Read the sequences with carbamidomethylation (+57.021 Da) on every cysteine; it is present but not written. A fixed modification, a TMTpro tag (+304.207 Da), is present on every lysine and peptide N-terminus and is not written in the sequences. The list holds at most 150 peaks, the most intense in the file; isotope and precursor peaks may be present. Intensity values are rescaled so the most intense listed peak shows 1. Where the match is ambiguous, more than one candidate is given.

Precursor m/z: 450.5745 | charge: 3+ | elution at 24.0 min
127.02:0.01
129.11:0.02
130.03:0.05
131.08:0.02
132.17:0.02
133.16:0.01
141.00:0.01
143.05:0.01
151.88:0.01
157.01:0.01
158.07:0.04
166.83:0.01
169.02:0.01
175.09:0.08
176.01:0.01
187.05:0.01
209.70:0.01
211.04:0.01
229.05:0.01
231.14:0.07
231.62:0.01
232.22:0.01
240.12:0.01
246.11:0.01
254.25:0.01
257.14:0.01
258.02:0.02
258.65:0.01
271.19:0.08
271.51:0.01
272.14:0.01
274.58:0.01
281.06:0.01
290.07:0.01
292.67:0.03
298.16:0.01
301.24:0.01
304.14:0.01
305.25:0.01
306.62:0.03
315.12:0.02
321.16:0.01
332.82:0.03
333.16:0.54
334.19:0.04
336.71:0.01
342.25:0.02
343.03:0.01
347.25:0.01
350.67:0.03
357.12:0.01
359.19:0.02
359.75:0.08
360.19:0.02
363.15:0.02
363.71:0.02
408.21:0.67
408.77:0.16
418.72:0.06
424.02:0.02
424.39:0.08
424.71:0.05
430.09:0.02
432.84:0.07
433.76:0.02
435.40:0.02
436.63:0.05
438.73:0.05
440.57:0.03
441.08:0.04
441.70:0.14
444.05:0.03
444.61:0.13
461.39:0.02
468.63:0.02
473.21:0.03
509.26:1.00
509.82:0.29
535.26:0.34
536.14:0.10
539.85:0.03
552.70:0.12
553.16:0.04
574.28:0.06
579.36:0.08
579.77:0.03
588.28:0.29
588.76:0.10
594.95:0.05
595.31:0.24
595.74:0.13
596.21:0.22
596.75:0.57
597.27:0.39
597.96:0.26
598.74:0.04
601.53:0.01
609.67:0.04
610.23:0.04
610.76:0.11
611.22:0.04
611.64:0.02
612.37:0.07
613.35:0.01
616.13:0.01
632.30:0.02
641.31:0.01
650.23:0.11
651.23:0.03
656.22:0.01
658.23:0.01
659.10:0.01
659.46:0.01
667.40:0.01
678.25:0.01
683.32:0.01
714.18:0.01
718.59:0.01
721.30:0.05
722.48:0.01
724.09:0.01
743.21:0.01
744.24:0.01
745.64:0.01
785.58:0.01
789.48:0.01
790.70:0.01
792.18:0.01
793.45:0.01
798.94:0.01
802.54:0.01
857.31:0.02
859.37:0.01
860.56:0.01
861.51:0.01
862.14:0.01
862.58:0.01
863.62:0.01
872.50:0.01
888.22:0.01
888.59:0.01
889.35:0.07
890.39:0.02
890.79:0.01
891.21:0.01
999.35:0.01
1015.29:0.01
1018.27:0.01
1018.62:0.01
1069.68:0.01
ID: RPAADSDSAR - high
Modified residues: only the fixed ones
Calculated mass: 1348.7020 Da
Bond coverage: 7 of 9
Order taken from the database: P2-A3, S6-D7
Peaks accounted for: y1 175.09 | y3 333.16 | b5++ 408.21 | prec-H2O+++ 444.61 | b1 461.39 | b7++ 509.26 | y5 535.26 | y5 iso1 536.14 | b8++ 552.70 | b9++ 588.28 | b3-NH3 612.37 | b3-NH3 iso1 613.35 | y6 650.23 | y6 iso1 651.23 | y7 721.30 | y7 iso1 722.48 | y9 889.35 | y9 iso1 890.39

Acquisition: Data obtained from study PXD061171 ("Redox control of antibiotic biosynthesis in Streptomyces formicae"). This one is from Streptomyces formicae. Sample conditions: material: whole-cell biomass; medium: SFM agar; time: 5 days growth. Digestion of the proteins employed trypsin. Setup: Orbitrap Eclipse, CID. Low-resolution MS/MS; allow 0.5 m/z on fragment masses.